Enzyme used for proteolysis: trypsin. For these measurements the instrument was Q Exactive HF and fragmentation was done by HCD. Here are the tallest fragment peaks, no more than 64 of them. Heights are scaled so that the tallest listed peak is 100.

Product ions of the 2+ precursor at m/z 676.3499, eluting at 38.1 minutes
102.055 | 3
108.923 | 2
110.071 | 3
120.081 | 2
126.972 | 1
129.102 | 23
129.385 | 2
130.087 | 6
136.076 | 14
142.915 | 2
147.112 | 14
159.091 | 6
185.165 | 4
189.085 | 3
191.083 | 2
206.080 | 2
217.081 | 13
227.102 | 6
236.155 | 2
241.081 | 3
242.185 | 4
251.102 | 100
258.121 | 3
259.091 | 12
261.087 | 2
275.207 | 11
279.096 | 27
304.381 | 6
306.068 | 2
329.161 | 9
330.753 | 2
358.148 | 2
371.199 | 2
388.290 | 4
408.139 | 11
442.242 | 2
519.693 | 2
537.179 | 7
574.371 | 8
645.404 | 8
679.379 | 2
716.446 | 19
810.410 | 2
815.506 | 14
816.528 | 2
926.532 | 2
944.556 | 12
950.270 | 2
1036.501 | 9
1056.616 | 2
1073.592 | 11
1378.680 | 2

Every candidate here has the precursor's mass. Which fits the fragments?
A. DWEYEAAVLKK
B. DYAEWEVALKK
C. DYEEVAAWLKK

Choice C, DYEEVAAWLKK.

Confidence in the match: confident
Ions assigned:
m/z 102.055: Imm-E
m/z 129.102: y1-H2O
m/z 130.087: y1-NH3
m/z 136.076: Imm-Y
m/z 147.112: y1
m/z 159.091: Imm-W
m/z 241.081: int(EE-H2O)
m/z 242.185: int(LK)
m/z 251.102: a2
m/z 258.121: int(AW)
m/z 259.091: int(EE)
m/z 261.087: b2-H2O
m/z 275.207: y2
m/z 279.096: b2
m/z 329.161: int(AAW)
m/z 388.290: y3
m/z 408.139: b3
m/z 442.242: int(AAWL)
m/z 537.179: b4
m/z 574.371: y4
m/z 645.404: y5
m/z 716.446: y6
m/z 815.506: y7
m/z 926.532: y8-H2O
m/z 944.556: y8
m/z 1073.592: y9